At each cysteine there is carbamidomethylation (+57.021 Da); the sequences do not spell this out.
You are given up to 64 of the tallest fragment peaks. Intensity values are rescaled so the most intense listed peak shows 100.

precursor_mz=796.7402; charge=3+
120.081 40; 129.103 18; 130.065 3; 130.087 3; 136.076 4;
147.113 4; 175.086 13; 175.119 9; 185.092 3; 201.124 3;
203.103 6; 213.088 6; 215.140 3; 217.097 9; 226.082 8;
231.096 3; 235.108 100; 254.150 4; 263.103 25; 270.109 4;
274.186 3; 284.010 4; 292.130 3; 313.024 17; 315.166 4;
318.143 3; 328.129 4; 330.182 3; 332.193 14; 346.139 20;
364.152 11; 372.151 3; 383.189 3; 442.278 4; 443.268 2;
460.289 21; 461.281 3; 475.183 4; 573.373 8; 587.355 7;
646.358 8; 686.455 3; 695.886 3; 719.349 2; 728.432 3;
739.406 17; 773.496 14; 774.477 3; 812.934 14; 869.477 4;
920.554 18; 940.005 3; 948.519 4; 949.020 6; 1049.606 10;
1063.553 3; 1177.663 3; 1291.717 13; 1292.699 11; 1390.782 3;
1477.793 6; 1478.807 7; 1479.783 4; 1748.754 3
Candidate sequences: {"DFTEGTLFSVNQEFSLIKNAK": "confident"}
Elemental formula: C108H166N26O35
Theoretical neutral mass: 2387.2009 Da
Source protein: Cullin-5 (CUL5, Q93034)
Residues: 659-679
Observed mass: 2387.199 Da
Residues the ladder does not order: D1-F2, G5-T6, N19-A20
Matched peaks: immonium F at 120.081 | y1-H2O at 129.103 | y1-NH3 at 130.087 | y1 at 147.113 | y2-NH3 at 201.124 | internal TE-CO at 203.103 | internal TE-H2O at 213.088 | internal TL at 215.140 | internal TE at 231.096 | a2 at 235.108 | b2 at 263.103 | y3-NH3 at 315.166 | y3 at 332.193 | b3-H2O at 346.139 | b3 at 364.152 | internal NQE at 372.151 | y4-H2O at 442.278 | y4-NH3 at 443.268 | y4 at 460.289 | b4-H2O at 475.183 | y5 at 573.373 | y11++ at 646.358 | y6 at 686.455 | y12++ at 695.886 | y13++ at 739.406 | y7 at 773.496 | y14++ at 812.934 | y15++ at 869.477 | y8 at 920.554 | y17-NH3++ at 940.005 | y17++ at 948.519 | y17++ 13C at 949.020 | y9 at 1049.606 | y19++ at 1063.553 | y10 at 1177.663 | y11 at 1291.717 | y12 at 1390.782 | y13 at 1477.793 | y13 13C at 1478.807

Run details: The biological material was derived from Homo sapiens. Cleavage enzyme: trypsin. The method of fragmentation was HCD.